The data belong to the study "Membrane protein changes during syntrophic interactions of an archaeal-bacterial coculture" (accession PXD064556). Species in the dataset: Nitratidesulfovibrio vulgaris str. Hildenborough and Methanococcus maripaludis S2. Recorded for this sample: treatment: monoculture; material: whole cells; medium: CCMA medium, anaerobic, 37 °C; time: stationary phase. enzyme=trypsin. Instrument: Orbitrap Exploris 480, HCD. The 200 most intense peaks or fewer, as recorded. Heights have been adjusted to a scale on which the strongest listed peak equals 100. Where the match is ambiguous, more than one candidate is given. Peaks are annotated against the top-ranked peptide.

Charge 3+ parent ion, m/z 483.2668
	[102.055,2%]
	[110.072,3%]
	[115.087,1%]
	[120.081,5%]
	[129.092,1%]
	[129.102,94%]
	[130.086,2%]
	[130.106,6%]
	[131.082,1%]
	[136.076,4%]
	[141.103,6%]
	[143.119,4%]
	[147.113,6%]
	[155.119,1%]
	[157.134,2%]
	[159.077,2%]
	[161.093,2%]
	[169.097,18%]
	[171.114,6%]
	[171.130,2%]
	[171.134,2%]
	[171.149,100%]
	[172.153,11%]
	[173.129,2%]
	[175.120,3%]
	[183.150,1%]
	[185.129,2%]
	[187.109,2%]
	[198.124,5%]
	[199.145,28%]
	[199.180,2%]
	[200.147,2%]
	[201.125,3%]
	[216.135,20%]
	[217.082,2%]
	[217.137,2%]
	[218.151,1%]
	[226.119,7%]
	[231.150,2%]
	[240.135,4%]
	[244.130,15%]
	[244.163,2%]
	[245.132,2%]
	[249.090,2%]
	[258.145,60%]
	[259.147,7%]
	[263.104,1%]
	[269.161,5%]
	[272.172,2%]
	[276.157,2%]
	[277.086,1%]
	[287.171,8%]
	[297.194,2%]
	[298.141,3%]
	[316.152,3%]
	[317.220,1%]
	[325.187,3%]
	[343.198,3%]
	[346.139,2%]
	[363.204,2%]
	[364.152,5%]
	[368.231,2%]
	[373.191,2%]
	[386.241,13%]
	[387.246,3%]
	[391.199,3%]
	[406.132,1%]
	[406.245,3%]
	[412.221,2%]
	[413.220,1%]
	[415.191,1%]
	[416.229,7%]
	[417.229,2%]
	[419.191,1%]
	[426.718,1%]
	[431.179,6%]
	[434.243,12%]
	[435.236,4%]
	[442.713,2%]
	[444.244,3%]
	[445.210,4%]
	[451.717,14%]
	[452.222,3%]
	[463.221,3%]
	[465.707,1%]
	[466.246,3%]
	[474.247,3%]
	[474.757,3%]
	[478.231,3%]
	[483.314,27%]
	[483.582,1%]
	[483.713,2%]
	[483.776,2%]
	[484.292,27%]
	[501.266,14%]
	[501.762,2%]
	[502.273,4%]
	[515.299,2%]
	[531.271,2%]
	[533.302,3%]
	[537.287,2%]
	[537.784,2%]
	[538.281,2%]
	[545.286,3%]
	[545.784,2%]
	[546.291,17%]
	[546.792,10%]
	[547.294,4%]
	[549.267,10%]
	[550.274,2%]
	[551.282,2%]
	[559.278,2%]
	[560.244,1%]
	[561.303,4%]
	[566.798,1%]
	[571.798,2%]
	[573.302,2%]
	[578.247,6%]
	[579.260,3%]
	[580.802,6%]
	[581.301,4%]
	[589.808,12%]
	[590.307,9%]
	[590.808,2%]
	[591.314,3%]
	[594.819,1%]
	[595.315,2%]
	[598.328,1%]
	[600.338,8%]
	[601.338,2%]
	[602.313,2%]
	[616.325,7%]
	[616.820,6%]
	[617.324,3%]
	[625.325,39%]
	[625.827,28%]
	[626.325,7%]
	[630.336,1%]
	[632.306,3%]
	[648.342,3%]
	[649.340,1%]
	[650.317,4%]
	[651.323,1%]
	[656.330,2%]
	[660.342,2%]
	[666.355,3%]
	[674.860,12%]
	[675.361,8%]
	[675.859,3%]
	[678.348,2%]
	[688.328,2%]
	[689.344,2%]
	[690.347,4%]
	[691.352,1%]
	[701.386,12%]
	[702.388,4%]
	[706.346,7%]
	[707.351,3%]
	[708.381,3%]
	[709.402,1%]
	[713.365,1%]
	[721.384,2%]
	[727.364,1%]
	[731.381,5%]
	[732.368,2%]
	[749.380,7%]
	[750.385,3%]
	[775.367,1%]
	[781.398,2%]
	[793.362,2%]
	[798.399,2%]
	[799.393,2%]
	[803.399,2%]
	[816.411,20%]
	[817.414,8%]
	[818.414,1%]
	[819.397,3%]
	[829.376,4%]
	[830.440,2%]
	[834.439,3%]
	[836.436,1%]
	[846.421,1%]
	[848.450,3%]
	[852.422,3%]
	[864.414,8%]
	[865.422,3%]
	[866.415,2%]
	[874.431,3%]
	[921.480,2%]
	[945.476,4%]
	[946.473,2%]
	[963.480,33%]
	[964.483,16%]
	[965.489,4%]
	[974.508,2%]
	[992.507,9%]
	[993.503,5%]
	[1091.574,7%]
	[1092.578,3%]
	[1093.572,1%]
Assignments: 161.093 = y2+ +AA | 258.145 = y3+ +P | 386.241 = y4+ +K | 501.266 = y5+ +D | 600.338 = y6+ +V | 701.386 = y7+ +T | 816.411 = y8+ +D | 963.480 = y9+ +F | 1091.574 = y10+ +K | 546.291 = y10++ | 589.808 = y11++ +S | 625.325 = y12++ +A | 674.860 = y13++ +V | 199.145 = b2+ +VV | 848.450 = b8+ | 240.135 = y3-H2O+ | 368.231 = y4-H2O+ | 798.399 = y8-H2O+ | 945.476 = y9-H2O+ | 537.287 = y10-H2O++ | 537.784 = y10-NH3++ | 580.802 = y11-H2O++ | 616.325 = y12-H2O++ | 830.440 = b8-H2O+ | 171.149 = a2+ | 131.082 = internal AS-CO | 141.103 = internal PA-CO | 143.119 = internal VA-CO | 159.077 = internal AS | 169.097 = internal PA | 171.114 = internal VA | 173.129 = internal TV-CO | 198.124 = internal SK-H2O | 201.125 = internal TV | 216.135 = internal SK | 217.082 = internal DT | 244.130 = internal DK | 263.104 = internal FD | 269.161 = internal ASK-H2O | 287.171 = internal ASK | 297.194 = internal KPA | 298.141 = internal DTV-H2O | 316.152 = internal DTV | 343.198 = internal VDK | 346.139 = internal FDT-H2O | 363.204 = internal SKF | 364.152 = internal FDT | 391.199 = internal KFD | 412.221 = internal DKPA | 431.179 = internal DTVD | 434.243 = internal ASKF | 444.244 = internal TVDK | 463.221 = internal FDTV | 478.231 = internal SKFD | 120.081 = immonium F | 172.153 = a2+ 13C | 200.147 = b2+ 13C | 217.137 = internal SK 13C | 245.132 = internal DK 13C | 259.147 = y3+ 13C | 387.246 = y4+ 13C | 502.273 = y5+ 13C | 538.281 = y10-NH3++ 13C | 546.792 = y10++ 13C | 547.294 = y10++ 13C2 | 581.301 = y11-H2O++ 13C | 590.307 = y11++ 13C | 590.808 = y11++ 13C2 | 601.338 = y6+ 13C | 625.827 = y12++ 13C | 626.325 = y12++ 13C2 | 675.361 = y13++ 13C | 675.859 = y13++ 13C2 | 702.388 = y7+ 13C | 817.414 = y8+ 13C | 818.414 = y8+ 13C2 | 946.473 = y9-H2O+ 13C | 964.483 = y9+ 13C | 965.489 = y9+ 13C2 | 1092.578 = y10+ 13C | 1093.572 = y10+ 13C2
Sequence: VVASKFDTVDKPAA - 99%
Monoisotopic mass: 1446.7718 Da | Mass error: +4.6 ppm | Cleavages seen: 12 of 13 | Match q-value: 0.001 | From protein: S-layer protein (slp, Q6M088) | Location: 320-333 | Termini: one end was not made by the enzyme | Residues whose order the peaks leave open: none